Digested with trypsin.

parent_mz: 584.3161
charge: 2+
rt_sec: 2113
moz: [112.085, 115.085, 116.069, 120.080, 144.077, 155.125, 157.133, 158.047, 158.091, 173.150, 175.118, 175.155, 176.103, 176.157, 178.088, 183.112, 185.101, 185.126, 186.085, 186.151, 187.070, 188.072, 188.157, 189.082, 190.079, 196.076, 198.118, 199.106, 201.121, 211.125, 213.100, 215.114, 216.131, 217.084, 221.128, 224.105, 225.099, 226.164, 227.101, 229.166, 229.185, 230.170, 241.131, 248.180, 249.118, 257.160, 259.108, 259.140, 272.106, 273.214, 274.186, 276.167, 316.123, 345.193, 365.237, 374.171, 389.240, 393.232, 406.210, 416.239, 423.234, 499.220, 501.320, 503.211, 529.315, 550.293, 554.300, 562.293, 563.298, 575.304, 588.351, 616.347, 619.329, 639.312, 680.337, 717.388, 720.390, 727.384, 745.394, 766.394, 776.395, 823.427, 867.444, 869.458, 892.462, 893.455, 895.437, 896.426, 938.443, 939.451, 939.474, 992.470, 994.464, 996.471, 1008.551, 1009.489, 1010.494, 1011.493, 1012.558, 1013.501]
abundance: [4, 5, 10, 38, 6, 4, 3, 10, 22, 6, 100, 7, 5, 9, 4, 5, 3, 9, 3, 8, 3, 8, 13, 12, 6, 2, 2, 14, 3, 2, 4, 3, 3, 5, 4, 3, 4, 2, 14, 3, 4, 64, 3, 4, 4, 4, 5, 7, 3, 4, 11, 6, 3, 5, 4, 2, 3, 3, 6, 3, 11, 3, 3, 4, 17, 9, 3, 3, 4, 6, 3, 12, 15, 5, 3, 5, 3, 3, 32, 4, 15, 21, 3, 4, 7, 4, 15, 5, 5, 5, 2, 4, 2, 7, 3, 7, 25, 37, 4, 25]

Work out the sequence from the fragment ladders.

Converting the precursor at m/z 584.3161 (2+) to neutral mass gives 1166.618 Da.

y ions in order from the C-terminus, measured from water plus a proton (19.018):
y1 175.118: +156.100 = R
y2 276.167: +101.049 = T
y3 423.234: +147.067 = F
y5 639.312: +216.078 = a gap (could be D + T, or E + S, in either order)
y7 823.427: +184.115 = a gap (could be A + L/I, in either order)
What remains between the final y ion and the whole peptide (MH+)? 344.20 = D with the terminal +229.16

b series (read from the N-terminus; start 1.007, a proton):
b1 345.193: +344.186 = D with the terminal +229.16
b2 416.239: +71.046 = A
b3 529.315: +113.076 = L/I
b4 616.347: +87.032 = S
b5 745.394: +129.047 = E
b6 892.462: +147.068 = F
From: last b ion; to: whole peptide (MH+ - H2O); difference: 257.15 = a gap (could be R + T, in either order)

Spectrum assigned to [TMT6plex]-DALSEFTR (calc. 1166.613 Da). The masses do not tell L from I, so that choice is not read from the ladders.

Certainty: 99%
Annotated peaks: 175.118: y_1, 230.170: whole tag, 120.080: imm. F, 745.394: b_5, 158.091: y_1-NH3, 823.427: y_7, 529.315: b_3, 616.347: b_4, 423.234: y_3, 259.140: y_2-NH3, 892.462: b_6, 406.210: y_3-NH3, 276.167: y_2, 575.304: prec-H2O++, 345.193: b_1, 639.312: y_5, 112.085: imm. R-NH3, 501.320: a_3, 727.384: b_5-H2O, 588.351: a_4, 416.239: b_2